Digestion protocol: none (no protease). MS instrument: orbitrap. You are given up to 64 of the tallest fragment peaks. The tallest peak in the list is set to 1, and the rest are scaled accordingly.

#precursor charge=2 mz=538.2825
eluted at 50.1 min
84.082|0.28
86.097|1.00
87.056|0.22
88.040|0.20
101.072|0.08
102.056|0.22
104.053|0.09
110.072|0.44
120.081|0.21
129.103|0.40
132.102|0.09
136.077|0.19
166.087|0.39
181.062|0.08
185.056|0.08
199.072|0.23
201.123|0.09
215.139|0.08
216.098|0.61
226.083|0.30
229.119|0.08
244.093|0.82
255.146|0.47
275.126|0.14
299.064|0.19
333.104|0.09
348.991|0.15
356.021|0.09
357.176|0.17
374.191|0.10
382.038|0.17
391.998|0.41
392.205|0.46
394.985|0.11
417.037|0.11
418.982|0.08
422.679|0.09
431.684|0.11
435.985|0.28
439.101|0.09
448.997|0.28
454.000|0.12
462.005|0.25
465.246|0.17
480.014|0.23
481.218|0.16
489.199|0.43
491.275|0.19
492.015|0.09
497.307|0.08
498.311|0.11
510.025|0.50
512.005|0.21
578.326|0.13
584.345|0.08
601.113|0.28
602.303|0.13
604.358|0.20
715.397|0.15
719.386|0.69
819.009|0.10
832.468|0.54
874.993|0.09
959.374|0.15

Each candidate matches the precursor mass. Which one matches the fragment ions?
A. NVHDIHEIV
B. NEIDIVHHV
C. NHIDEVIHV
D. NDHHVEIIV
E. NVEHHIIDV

Select B (NEIDIVHHV).

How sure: secure, 99%
Fragment annotation: Imm-L/I at 86.097; b2 at 244.093; y6 at 719.386; a2 at 216.098; y7 at 832.468; y2 at 255.146; y3 at 392.205; Imm-H at 110.072; b2-H2O at 226.083; a1 at 87.056; Imm-E at 102.056; y5 at 604.358; Imm-D at 88.040; y4 at 491.275; int. DIVH at 465.246; b3 at 357.176; int. HH at 275.126; y3-H2O at 374.191; int. ID-CO at 201.123; int. ID at 229.119